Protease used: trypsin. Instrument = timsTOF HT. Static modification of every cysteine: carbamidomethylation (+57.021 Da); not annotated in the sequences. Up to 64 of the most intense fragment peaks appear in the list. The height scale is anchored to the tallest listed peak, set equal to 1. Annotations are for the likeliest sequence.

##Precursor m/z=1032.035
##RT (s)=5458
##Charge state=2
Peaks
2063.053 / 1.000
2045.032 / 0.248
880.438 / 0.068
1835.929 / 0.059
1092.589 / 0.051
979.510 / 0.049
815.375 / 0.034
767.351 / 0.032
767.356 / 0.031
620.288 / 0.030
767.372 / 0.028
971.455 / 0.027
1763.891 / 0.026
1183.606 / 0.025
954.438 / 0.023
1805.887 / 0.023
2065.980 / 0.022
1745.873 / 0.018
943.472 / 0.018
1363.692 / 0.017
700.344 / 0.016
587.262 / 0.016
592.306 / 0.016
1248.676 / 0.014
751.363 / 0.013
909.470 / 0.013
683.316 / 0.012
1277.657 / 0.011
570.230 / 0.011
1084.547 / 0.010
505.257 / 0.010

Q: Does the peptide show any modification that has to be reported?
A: No, nothing to report.

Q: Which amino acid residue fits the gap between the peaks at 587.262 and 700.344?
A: Gap of 113.082 observed, consistent with residue mass 113.084 for leucine or isoleucine (L/I).

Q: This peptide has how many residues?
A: Number of residues: 18.

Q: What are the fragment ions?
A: y4 505.26 | y5 +D 620.29 | y6 +F 767.36 | y7 +L 880.44 | y8 +V 979.51 | y9 +L 1092.59 | y11 +GV 1248.68 | y12 +D 1363.69 | y16 1835.93 | b5 587.26 | b6 +I 700.34 | b7 +D 815.38 | b9 +GV 971.46 | b10 +L 1084.55 | b11 +V 1183.61 | y16-18^2 909.47 | b5-17 570.23 | b6-17 683.32 | b9-17 954.44 | parent 2063.05

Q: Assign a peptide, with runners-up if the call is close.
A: QVAQCIDGVLVLFDTEQK
Assignment confidence: near certain, 99%
Lower-ranked matches: n/a

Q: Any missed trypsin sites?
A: There are none.

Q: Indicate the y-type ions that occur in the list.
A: y4, y5, y6, y7, y8, y9, y11, y12 and y16.